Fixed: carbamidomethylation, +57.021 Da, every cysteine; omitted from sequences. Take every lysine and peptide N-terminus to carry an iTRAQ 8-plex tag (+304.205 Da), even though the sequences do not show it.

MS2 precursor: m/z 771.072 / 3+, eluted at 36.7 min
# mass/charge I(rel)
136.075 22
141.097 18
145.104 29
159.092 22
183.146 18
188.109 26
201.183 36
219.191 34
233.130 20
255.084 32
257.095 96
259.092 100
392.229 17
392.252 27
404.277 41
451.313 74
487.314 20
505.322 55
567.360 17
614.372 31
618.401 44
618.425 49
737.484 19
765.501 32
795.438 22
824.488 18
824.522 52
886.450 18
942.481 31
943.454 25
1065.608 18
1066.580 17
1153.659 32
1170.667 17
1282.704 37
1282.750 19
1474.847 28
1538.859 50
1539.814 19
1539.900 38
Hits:
1) VYFGN[Deamidated]GWQETPLYK [fair]
2) VYFGNGWQETPLYK as its M+1 isotope [speculative]
Neutral mass: 2310.194 Da
Fragment assignments for the leading candidate: 136.08 = immonium Y, 159.09 = immonium W, 404.28 = b1, 451.31 = y1, 614.37 = y2, 886.45 = b5

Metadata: Sample from Arachis hypogaea. Digest: trypsin. Acquisition was done on TripleTOF 5600.